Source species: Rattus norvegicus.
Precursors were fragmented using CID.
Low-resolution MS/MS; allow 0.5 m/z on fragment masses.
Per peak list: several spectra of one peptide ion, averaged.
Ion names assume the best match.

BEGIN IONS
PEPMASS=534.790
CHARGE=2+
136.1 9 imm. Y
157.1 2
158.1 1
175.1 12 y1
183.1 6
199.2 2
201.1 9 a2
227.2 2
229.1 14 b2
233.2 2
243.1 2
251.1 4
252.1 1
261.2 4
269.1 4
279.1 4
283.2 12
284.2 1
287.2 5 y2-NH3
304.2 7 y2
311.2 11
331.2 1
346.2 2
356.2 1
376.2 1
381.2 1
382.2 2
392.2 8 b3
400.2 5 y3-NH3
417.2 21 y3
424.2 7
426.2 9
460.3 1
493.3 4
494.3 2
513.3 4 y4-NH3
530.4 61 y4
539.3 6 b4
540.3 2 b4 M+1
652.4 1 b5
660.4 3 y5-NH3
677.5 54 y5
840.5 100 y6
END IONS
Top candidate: IDYFLIER, 99%
Chemical formula: C51H77N11O14
Cleavages seen: 6 of 7
Source protein: Cytochrome P450 2C13, male-specific (Cyp2c13, P20814)
Protein's organism: Rattus norvegicus